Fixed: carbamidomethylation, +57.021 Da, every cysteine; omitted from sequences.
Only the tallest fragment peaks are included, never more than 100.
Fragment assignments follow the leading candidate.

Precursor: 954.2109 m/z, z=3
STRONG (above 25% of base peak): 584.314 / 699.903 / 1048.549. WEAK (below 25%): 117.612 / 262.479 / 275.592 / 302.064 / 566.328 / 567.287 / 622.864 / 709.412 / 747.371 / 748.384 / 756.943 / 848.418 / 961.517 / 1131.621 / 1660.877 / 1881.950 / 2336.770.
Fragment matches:
y6: 584.31
y7: 747.37
y8: 848.42
y9: 961.52
y10: 1048.55
b11: 1131.62
b11²⁺: 566.33
b12²⁺: 622.86
y6-NH3: 567.29
b14-H2O²⁺: 699.90
b15-NH3²⁺: 756.94
Putative IDs:
- LLATSKPVYSALATLVLASITYPPSAGR: high, 90%
Modifications: none | Formula: C132H218N32O38 | Precursor error: -0.0 ppm | Bonds covered: 7 of 27 | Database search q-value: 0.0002 | From protein: Chloride channel protein ClC-Kb (CLCNKB, P51801) | Location: 319-346 | Measured neutral mass: 2859.611 Da | Stretches of unproven order: L1-A11, A13-A18, P23-R28

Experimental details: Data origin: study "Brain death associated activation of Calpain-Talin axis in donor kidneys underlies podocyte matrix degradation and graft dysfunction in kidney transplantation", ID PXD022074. The sample was obtained from Homo sapiens. Recorded for this sample: run type: fraction series; material: kidney cortex biopsy, pooled; fraction: gel slice 07. For digestion, trypsin was used. The peptides were measured on Q Exactive HF.